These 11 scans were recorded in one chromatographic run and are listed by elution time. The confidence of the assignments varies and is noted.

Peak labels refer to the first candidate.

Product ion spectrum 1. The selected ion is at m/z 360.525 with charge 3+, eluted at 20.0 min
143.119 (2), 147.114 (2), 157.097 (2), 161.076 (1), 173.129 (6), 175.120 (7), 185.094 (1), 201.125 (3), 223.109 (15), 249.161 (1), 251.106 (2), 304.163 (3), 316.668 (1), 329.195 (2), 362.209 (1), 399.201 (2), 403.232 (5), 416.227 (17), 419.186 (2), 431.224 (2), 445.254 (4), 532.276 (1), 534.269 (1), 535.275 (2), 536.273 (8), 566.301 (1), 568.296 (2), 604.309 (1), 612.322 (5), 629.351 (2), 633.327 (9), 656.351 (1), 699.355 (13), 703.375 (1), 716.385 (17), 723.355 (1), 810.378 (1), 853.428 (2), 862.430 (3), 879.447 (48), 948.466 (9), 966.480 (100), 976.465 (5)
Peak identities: 966.480 [y9+], 879.447 [y8+], 416.227 [y4+], 716.385 [y7+], 223.109 [int(SY-CO)], 699.355 [y7-NH3+], 948.466 [y9-H2O+], 175.120 [y1+], 173.129 [a2+], 612.322 [y6-NH3+], 201.125 [b2+], 862.430 [y8-NH3+], 251.106 [int(SY)], 629.351 [y6+], 431.224 [y8-H2O++], 399.201 [y4-NH3+]
Candidates, best first:
- LSYSGRPGSR - 0.99
PTMs: none | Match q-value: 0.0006 | Neutral mass: 1078.553 Da

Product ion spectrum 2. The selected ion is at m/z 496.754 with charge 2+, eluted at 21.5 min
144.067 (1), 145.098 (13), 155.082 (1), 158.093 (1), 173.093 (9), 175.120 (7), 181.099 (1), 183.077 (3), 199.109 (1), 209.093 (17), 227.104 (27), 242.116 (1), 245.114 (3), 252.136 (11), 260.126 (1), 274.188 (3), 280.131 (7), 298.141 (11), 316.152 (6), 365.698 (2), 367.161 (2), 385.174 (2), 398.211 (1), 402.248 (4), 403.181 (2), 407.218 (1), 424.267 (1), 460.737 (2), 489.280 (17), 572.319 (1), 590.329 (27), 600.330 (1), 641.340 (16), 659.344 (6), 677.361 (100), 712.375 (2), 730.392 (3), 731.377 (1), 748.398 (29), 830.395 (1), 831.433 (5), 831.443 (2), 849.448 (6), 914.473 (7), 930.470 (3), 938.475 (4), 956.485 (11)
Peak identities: 677.361 [y6+], 748.398 [y7+], 590.329 [y5+], 227.104 [b2-H2O+], 489.280 [y4+], 145.098 [int(TA-CO)], 298.141 [b3-H2O+], 173.093 [int(TA)], 175.120 [y1+], 659.344 [y6-H2O+], 316.152 [b3+], 849.448 [y8+], 831.433 [y8-H2O+], 402.248 [y3+], 274.188 [y2+], 730.392 [y7-H2O+], 245.114 [b2+], 365.698 [y7-H2O++], 385.174 [b4-H2O+], 403.181 [b4+], 731.377 [y7-NH3+], 144.067 [b1+], 242.116 [int(TAS-H2O)], 572.319 [y5-H2O+], 260.126 [int(TAS)], 158.093 [y1-NH3+], 155.082 [int(TA-H2O)]
Candidates, best first:
- [+42.0106]-TTASTSQVR - 0.99
PTMs: acetylation on the N-terminus | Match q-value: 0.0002 | Neutral mass: 991.493 Da

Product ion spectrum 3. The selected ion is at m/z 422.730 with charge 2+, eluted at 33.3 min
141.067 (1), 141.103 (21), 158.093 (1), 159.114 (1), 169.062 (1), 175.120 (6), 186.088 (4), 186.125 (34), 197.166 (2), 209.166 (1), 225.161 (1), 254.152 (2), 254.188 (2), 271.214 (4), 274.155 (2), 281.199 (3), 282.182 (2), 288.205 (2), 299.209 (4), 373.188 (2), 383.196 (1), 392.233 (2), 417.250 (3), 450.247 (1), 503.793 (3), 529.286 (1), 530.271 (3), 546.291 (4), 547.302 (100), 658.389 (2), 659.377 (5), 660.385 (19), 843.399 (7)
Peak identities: 175.120 [y1+], 659.377 [y5+], 546.291 [y4+], 186.088 [b2+], 417.250 [y3+], 288.205 [y2+], 158.093 [a2+], 169.062 [b2-NH3+]
Candidates, best first:
- ANLEELR - 0.90
PTMs: none | Neutral mass: 843.445 Da

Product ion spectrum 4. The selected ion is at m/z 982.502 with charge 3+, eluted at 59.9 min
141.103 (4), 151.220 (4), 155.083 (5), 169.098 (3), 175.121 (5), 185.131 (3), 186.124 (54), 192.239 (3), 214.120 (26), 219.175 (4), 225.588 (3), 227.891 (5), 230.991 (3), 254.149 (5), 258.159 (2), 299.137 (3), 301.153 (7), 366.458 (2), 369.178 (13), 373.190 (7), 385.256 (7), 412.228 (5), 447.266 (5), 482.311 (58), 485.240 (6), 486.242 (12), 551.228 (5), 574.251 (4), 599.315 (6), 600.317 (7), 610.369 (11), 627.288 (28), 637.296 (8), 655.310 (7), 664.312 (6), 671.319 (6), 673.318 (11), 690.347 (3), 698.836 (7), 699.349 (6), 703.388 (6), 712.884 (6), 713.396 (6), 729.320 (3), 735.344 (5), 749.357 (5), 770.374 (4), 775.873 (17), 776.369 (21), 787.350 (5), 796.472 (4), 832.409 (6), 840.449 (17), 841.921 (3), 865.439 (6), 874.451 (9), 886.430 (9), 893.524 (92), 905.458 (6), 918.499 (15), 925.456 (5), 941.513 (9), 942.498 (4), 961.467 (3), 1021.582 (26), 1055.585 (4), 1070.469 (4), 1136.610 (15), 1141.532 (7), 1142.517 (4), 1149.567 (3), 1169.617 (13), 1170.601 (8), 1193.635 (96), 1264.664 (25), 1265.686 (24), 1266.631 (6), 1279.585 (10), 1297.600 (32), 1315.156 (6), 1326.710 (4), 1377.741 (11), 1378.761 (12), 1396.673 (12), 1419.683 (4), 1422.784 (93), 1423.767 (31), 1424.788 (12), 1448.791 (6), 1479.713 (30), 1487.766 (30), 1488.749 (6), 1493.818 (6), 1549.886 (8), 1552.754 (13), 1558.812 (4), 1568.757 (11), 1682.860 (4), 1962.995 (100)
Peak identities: 1193.635 [y11+], 893.524 [y8+], 482.311 [y4+], 1297.600 [b12+], 1479.713 [b14-H2O+], 627.288 [b6+], 1021.582 [y9+], 1264.664 [y12+], 776.369 [b15-NH3++], 775.873 [b15-H2O++], 1136.610 [y10+], 1396.673 [b13+], 610.369 [y5+], 1377.741 [y13+], 1568.757 [b15+], 1279.585 [b12-H2O+], 373.190 [int(PFQ)], 385.256 [y3+], 698.836 [b13++], 1448.791 [y14+], 905.458 [b18++], 671.319 [int(PNSPFQ)], 832.409 [b16-H2O++], 749.357 [b14++], 447.266 [y8++], 175.121 [y1+], 796.472 [y7+], 185.131 [int(AL)], 299.137 [int(PNS)]
Candidates, best first:
- FGGEHVPNSPFQVTALAGDQPSVQPPLR - 0.99
PTMs: none | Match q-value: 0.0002 | Neutral mass: 2944.484 Da

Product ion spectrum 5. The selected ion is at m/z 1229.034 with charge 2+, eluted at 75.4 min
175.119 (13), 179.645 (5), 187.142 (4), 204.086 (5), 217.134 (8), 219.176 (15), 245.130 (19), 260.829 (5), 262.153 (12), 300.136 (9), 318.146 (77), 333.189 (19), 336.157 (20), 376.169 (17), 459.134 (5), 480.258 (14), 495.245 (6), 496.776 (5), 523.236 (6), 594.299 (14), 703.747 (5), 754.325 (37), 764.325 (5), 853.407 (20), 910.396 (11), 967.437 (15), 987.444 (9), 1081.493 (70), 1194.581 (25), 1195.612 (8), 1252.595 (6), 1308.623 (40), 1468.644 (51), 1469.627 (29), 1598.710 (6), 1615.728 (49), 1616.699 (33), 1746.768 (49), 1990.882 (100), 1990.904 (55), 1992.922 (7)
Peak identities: 1990.882 [y16+], 318.146 [b3-H2O+], 1081.493 [y9+], 1468.644 [y12+], 1746.768 [y14+], 1615.728 [y13+], 1308.623 [y11+], 754.325 [y6+], 1194.581 [y10+], 853.407 [y7+], 336.157 [b3+], 333.189 [y3+], 245.130 [int(PF)], 376.169 [int(MPF)], 967.437 [y8+], 594.299 [y5+], 480.258 [y4+], 175.119 [y1+], 262.153 [y2+], 987.444 [y16-NH3++], 217.134 [int(PF-CO)], 1598.710 [y13-NH3+], 523.236 [int(PFMF)]
Candidates, best first:
- FSTMPFMFC[+57.0215]NINNVC[+57.0215]NFASR - 0.99
PTMs: carbamidomethylation on C9 and carbamidomethylation on C15 | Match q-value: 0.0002 | Neutral mass: 2456.053 Da

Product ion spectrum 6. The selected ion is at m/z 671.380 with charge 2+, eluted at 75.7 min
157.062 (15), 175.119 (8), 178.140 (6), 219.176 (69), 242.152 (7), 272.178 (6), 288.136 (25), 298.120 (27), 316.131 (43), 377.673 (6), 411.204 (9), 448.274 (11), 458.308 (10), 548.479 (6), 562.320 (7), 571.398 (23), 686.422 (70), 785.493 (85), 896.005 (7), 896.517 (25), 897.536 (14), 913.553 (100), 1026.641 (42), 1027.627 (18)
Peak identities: 913.553 [y8+], 785.493 [y7+], 686.422 [y6+], 316.131 [b2+], 1026.641 [y9+], 298.120 [b2-H2O+], 288.136 [a2+], 896.517 [y8-NH3+], 571.398 [y5+], 448.274 [y8-H2O++], 458.308 [y4+], 411.204 [b3-H2O+], 175.119 [y1+], 242.152 [int(IQ)]
Candidates, best first:
- EWIQVDLGLLR - 0.99
PTMs: none | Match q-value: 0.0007 | Neutral mass: 1340.745 Da

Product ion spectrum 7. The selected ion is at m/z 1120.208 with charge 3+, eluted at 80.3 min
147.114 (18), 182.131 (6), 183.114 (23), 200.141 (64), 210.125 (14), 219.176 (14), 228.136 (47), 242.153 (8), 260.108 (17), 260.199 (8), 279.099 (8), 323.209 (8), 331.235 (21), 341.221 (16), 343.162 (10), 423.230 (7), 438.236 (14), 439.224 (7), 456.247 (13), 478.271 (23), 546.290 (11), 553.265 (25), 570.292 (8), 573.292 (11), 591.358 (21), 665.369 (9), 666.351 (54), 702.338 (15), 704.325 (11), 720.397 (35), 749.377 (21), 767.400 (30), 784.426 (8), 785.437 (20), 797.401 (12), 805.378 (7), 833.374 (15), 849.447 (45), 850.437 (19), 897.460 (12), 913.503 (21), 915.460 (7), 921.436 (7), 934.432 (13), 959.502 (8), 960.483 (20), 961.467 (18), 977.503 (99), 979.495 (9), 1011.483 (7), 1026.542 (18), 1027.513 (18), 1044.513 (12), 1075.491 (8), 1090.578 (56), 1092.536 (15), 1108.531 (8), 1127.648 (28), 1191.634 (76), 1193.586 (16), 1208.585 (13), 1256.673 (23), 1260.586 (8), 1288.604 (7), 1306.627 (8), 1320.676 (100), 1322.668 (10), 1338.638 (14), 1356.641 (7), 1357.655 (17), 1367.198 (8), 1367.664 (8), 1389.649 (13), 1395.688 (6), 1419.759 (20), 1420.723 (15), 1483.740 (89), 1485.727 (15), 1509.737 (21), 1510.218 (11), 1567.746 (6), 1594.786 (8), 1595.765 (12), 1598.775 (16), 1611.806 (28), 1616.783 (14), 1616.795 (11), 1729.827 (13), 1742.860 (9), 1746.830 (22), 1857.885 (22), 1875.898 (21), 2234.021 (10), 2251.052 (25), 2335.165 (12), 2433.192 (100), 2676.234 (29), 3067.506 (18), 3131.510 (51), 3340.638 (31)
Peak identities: 1320.676 [y11+], 977.503 [y8+], 1483.740 [y12+], 1191.634 [y10+], 200.141 [a2+], 1090.578 [y9+], 666.351 [b6-NH3+], 3131.510 [y26+], 228.136 [b2+], 849.447 [y7+], 720.397 [y6+], 767.400 [b7-NH3+], 2676.234 [y22+], 1611.806 [y13+], 553.265 [b5-NH3+], 2251.052 [b19-H2O+], 478.271 [y4+], 1256.673 [y11-CH4SO+], 1857.885 [b16-H2O+], 913.503 [y8-CH4SO+], 331.235 [y3+], 1875.898 [b16+], 1509.737 [y25++], 591.358 [y5+], 960.483 [y8-NH3+], 3067.506 [y26-CH4SO+], 147.114 [y1+], 1357.655 [b12-NH3+], 260.108 [int(MQ)], 1598.775 [b14-H2O+], 341.221 [b3+], 438.236 [b4-H2O+], 1338.638 [y22++], 1616.783 [b14+], 210.125 [b2-H2O+], 456.247 [b4+], 1729.827 [b15-H2O+], 797.401 [y13-H2O++], 897.460 [b8-H2O+], 1044.513 [b9+], 343.162 [int(LDN)], 1742.860 [y14+], 665.369 [b6-H2O+], 1594.786 [y13-NH3+], 1075.491 [b18-H2O++], 784.426 [b7+], 242.153 [int(LQ)], 260.199 [y2+], 323.209 [b3-H2O+], 1306.627 [y22-CH4SO++], 570.292 [b5+], 959.502 [y8-H2O+], 439.224 [b4-NH3+], 915.460 [b8+], 1011.483 [b17-NH3++], 1356.641 [b12-H2O+]
Candidates, best first:
- QVLDNLTMEKSDLEMQYETLQEELM[+15.9949]ALK - 0.99
PTMs: oxidation on M25 | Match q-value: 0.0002 | Neutral mass: 3357.602 Da

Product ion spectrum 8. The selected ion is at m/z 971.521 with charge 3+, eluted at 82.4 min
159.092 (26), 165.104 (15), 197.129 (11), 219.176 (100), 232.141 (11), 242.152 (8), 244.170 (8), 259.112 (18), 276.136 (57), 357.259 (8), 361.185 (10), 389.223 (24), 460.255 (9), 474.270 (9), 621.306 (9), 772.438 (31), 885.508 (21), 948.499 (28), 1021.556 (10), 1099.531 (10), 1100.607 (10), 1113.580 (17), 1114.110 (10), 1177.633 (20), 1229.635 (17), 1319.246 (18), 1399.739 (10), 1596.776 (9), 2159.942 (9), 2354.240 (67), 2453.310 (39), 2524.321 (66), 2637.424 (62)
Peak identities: 2354.240 [y21+], 2524.321 [y23+], 2637.424 [y24+], 276.136 [b2+], 2453.310 [y22+], 772.438 [y7+], 389.223 [b3+], 885.508 [y8+], 1177.633 [y21++], 259.112 [b2-NH3+], 232.141 [y2+], 361.185 [y3+], 1100.607 [y10+], 474.270 [y4+], 460.255 [b4+], 242.152 [int(QL)]
Candidates, best first:
- FQLAVEALEQEKQGLQSQIAQVLEGR - 0.90
PTMs: none | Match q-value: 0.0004 | Neutral mass: 2911.541 Da

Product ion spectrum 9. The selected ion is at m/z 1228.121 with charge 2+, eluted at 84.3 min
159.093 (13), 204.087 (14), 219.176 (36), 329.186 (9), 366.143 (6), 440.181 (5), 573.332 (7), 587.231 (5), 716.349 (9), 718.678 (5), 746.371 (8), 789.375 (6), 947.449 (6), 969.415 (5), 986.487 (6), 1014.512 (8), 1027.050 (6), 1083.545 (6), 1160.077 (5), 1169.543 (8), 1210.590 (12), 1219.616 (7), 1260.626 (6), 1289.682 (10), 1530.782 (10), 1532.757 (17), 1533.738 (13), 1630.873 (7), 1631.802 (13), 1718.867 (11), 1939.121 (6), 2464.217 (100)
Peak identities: no assignments
Candidates, best first: no confident match
Neutral mass: 2454.227 Da

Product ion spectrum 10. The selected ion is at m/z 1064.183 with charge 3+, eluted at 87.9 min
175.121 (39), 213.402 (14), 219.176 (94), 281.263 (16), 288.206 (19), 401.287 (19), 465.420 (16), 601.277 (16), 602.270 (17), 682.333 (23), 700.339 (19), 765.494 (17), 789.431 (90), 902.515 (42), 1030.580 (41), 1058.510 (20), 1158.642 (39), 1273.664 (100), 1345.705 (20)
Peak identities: 1273.664 [y11+], 789.431 [y6+], 902.515 [y7+], 1030.580 [y8+], 175.121 [y1+], 1158.642 [y10+], 682.333 [b6-H2O+], 1058.510 [y20++], 288.206 [y2+], 401.287 [y3+], 700.339 [b6+], 601.277 [b5+]
Candidates, best first:
- ELDGWVFVELDVGSEGNADGAQIQEMLLR - 0.90
PTMs: none | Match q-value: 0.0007 | Neutral mass: 3189.527 Da

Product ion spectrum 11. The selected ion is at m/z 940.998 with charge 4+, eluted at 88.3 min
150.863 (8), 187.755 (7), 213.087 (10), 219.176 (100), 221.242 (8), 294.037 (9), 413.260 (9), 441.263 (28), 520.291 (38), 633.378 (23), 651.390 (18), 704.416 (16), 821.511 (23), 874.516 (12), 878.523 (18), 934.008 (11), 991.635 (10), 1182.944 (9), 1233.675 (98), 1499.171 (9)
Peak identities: 1233.675 [y11+], 520.291 [y4+], 441.263 [b5+], 821.511 [b9+], 633.378 [y5+], 878.523 [b10+], 651.390 [b7+], 704.416 [y6+], 874.516 [y8+], 213.087 [int(PD)]
Candidates, best first:
- RGGAVPIGIGIGNADITEM[+15.9949]QTISFIPDFAVAIPTFR - 0.90
PTMs: oxidation on M19 | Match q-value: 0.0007 | Neutral mass: 3759.963 Da

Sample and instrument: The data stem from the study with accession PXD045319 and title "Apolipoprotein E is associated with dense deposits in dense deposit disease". The sample was taken from Homo sapiens. Recorded for this sample: material: laser-microdissected glomeruli (FFPE kidney biopsy); clinical group: C3 glomerulonephritis. The enzyme used for digestion was trypsin.